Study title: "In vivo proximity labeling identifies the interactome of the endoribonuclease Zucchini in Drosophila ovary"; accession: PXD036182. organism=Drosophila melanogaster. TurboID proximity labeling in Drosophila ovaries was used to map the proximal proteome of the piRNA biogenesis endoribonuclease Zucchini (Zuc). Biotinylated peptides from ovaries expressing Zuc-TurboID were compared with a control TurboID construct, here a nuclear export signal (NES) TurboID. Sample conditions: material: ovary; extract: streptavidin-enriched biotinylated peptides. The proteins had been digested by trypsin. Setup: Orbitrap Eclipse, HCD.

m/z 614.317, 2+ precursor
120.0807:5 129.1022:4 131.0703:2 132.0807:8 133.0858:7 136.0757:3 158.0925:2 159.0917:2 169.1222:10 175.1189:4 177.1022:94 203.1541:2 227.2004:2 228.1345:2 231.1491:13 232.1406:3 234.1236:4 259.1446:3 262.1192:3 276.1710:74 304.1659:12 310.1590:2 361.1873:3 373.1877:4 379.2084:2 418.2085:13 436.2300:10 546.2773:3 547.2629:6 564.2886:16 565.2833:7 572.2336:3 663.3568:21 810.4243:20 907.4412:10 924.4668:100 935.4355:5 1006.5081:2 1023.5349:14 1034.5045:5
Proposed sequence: (cam)-FVNFVQGFGR - 0.85
Chemical formula: C58H82N16O14
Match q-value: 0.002
Measured neutral mass: 1226.619 Da
Residues whose order the peaks leave open: none
Peak annotations:
* 120.0807 = immonium F
* 158.0925 = y1-NH3
* 175.1189 = y1
* 177.1022 = a1
* 228.1345 = VQ internal
* 232.1406 = y2
* 234.1236 = NF-CO internal
* 262.1192 = NF internal
* 276.1710 = a2
* 304.1659 = b2
* 361.1873 = VNF internal
* 379.2084 = y3
* 418.2085 = b3
* 436.2300 = y4
* 547.2629 = b4-H2O
* 564.2886 = y5
* 663.3568 = y6
* 810.4243 = y7
* 907.4412 = y8-NH3
* 924.4668 = y8
* 1006.5081 = y9-NH3
* 1023.5349 = y9